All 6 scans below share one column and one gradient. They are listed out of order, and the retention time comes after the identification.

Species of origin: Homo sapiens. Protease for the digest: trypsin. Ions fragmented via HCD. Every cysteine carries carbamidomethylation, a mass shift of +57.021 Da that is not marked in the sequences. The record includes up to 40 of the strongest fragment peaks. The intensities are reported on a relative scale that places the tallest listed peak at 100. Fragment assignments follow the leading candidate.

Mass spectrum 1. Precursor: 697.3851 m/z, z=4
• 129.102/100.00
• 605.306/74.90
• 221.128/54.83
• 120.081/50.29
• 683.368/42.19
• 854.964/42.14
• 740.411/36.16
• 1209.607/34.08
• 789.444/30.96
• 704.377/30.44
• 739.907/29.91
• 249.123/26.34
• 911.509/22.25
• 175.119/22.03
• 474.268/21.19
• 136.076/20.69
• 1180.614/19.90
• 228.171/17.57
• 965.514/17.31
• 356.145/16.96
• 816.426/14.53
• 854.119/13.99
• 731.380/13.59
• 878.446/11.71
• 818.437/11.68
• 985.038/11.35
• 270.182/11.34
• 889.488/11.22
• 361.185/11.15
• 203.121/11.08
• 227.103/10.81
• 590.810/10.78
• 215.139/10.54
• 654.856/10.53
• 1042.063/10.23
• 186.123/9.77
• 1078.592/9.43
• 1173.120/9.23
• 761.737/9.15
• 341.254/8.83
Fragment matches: y1 +R at 175.119 | y3 +AD at 361.185 | y4 +L at 474.268 | y5 +M at 605.306 | y6 +V at 704.377 | y8 +GK at 889.488 | y11 +GSF at 1180.614 | y11 2+ at 590.810 | y13 2+ +GK at 683.368 | y15 2+ +VL at 789.444 | y16 2+ +M at 854.964 | y17 2+ +L at 911.509 | y18 2+ +F at 985.038 | y21 2+ +DFN at 1173.120 | b2 +VK at 228.171 | b3 +L at 341.254 | b7 at 818.437 | b8 +F at 965.514 | b9 +L at 1078.592 | b11 2+ +MV at 654.856 | b13 2+ +LG at 739.907 | b19 2+ at 1042.063 | internal GK at 186.123 | internal LT at 215.139 | internal VLG at 270.182 | imm. F at 120.081 | b13 2+ M+1 at 740.411
Sequence: VKLTDFNFLMVLGKGSFGKVMLADR
Match confidence: very high, 99%
Recorded at 56.5 min

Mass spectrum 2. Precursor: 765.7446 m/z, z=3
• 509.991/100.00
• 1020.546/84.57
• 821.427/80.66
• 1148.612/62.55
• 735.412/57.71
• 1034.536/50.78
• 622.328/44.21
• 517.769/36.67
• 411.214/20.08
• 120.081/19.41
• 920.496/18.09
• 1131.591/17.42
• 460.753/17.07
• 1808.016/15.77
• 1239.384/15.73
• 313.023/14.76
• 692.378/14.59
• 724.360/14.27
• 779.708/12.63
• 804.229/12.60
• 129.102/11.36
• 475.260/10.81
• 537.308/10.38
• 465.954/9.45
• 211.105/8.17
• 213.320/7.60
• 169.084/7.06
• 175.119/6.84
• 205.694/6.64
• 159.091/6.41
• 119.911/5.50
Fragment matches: y1 +R at 175.119 | y4 +VNS at 475.260 | y5 +F at 622.328 | y6 +L at 735.412 | y9 +N[+0.9840]GI at 1020.546 | y10 +Q at 1148.612 | b6 at 692.378 | b7 +E at 821.427 | b7 2+ at 411.214 | b8 +V at 920.496 | b8 2+ at 460.753 | b9 +N at 1034.536 | b9 2+ at 517.769 | b13 2+ at 724.360 | y10-NH3 at 1131.591 | imm. F at 120.081
Sequence: RHGDLLEVNLQN[+0.9840]GILFVNSR
Match confidence: very high, 98%
Recorded at 48.3 min

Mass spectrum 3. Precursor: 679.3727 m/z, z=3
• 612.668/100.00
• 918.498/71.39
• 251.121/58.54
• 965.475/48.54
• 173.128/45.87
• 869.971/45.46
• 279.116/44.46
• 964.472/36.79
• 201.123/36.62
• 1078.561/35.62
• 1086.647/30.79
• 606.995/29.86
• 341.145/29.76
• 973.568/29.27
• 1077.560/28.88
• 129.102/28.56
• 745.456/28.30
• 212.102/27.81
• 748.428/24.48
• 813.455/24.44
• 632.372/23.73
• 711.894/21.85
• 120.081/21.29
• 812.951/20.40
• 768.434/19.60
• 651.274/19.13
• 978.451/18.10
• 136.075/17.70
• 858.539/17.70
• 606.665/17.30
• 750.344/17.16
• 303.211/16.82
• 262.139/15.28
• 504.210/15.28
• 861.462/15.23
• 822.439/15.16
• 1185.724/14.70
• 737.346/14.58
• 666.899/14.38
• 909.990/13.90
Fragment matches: y2 +DK at 262.139 | y5 +NKK at 632.372 | y6 +I at 745.456 | y7 +I at 858.539 | y8 +D at 973.568 | y9 +L at 1086.647 | y10 +V at 1185.724 | y11 2+ +F at 666.899 | y12 2+ +Y at 748.428 | y13 2+ +E at 812.951 | y14 2+ +N at 869.971 | y15 2+ +P at 918.498 | y15 3+ at 612.668 | b2 +LS at 201.123 | y1-H2O at 129.102 | y14-NH3 2+ at 861.462 | y15-NH3 2+ at 909.990 | a2 at 173.128 | internal PN at 212.102 | internal PNE at 341.145 | internal PNEY at 504.210 | internal PNEYF at 651.274 | internal PNEYFV at 750.344 | imm. F at 120.081 | imm. Y at 136.075 | y13 2+ M+1 at 813.455
Sequence: LSPNEYFVLDIINKKDK
Match confidence: very high, 99%
Recorded at 47.1 min

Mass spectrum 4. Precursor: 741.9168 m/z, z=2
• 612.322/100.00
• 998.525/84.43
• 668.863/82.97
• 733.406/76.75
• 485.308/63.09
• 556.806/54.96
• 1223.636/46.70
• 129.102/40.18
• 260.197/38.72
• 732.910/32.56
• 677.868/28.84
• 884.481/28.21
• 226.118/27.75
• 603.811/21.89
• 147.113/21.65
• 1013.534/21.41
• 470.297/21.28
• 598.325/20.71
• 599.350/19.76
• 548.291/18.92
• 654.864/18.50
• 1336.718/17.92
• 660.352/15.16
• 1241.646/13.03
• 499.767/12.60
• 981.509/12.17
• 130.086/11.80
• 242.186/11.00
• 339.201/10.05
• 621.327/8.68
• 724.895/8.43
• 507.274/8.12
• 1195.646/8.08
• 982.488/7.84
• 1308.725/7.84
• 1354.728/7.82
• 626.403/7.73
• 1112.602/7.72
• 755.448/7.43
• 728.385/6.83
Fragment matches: y1 +K at 147.113 | y2 +L at 260.197 | y4 +PQ at 485.308 | y5 +N at 599.350 | y8 +REE at 1013.534 | y8 2+ at 507.274 | y10 +LD at 1241.646 | y10 2+ at 621.327 | y11 +L at 1354.728 | y11 2+ at 677.868 | b2 +KL at 242.186 | b4 +LD at 470.297 | b5 +R at 626.403 | b7 +EE at 884.481 | b8 +N at 998.525 | b8 2+ at 499.767 | b9 2+ +P at 548.291 | b10 +Q at 1223.636 | b10 2+ at 612.322 | b11 +L at 1336.718 | b11 2+ at 668.863 | y1-H2O at 129.102 | y1-NH3 at 130.086 | b10-NH3 2+ at 603.811 | b11-NH3 2+ at 660.352 | a10 at 1195.646 | a11 at 1308.725 | precursor-H2O 2+ at 732.910 | precursor-NH3 2+ at 733.406 | internal PQ at 226.118 | internal PQL at 339.201
Sequence: KLLDREENPQLK
Match confidence: very high, 99%
Recorded at 27.7 min

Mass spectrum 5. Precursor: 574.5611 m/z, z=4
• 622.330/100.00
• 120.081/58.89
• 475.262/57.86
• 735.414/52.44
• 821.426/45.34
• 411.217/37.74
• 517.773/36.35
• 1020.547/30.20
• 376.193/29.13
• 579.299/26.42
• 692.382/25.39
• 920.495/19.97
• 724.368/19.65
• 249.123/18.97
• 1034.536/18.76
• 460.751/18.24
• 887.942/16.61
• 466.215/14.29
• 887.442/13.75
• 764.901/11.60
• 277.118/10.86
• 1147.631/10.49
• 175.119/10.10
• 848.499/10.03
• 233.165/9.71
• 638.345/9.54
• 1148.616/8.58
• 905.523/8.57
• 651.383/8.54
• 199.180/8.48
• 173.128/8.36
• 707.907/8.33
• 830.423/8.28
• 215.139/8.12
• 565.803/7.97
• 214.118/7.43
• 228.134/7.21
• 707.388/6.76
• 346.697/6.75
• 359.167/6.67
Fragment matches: y1 +R at 175.119 | y3 +NS at 376.193 | y4 +V at 475.262 | y5 +F at 622.330 | y6 +L at 735.414 | y7 +I at 848.499 | y8 +G at 905.523 | y9 +N[+0.9840] at 1020.547 | b4 at 466.215 | b5 +L at 579.299 | b6 +L at 692.382 | b6 2+ at 346.697 | b7 +E at 821.426 | b7 2+ at 411.217 | b8 +V at 920.495 | b8 2+ at 460.751 | b9 +N at 1034.536 | b9 2+ at 517.773 | b10 +L at 1147.631 | b11 2+ +Q at 638.345 | b13 2+ +N[+0.9840]G at 724.368 | y3-NH3 at 359.167 | b10-NH3 2+ at 565.803 | internal VN at 214.118 | internal NL at 228.134 | imm. F at 120.081
Sequence: RHGDLLEVNLQN[+0.9840]GILFVNSR
Match confidence: very high, 99%
Recorded at 48.3 min

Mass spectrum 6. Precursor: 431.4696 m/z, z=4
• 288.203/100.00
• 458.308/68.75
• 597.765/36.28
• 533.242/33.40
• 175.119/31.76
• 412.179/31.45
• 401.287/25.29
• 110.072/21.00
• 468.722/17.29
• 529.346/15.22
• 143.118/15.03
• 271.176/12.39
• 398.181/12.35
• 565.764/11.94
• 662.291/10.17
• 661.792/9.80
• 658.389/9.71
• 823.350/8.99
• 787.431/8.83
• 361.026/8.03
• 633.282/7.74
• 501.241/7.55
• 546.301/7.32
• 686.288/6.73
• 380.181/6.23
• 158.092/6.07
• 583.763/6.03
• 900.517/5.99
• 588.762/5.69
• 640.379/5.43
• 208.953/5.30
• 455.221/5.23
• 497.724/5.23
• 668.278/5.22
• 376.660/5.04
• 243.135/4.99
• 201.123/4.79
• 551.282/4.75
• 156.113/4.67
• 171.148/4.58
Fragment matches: y1 +R at 175.119 | y2 +L at 288.203 | y3 +I at 401.287 | y4 +G at 458.308 | y5 +A at 529.346 | y6 +E at 658.389 | y7 +E at 787.431 | y8 +L at 900.517 | y15 3+ at 551.282 | b7 at 686.288 | b8 +H at 823.350 | b8 2+ at 412.179 | b9 2+ +L at 468.722 | b10 2+ +E at 533.242 | b11 2+ +E at 597.765 | b12 2+ +A at 633.282 | b13 2+ +G at 661.792 | y1-NH3 at 158.092 | y2-NH3 at 271.176 | y6-H2O at 640.379 | b7-H2O at 668.278 | b11-H2O 2+ at 588.762 | internal LE at 243.135 | imm. H at 110.072 | b13 2+ M+1 at 662.291
Sequence: AGM[+15.9949]HSSVHLEEAGILR
Match confidence: very high, 99%
Recorded at 35.1 min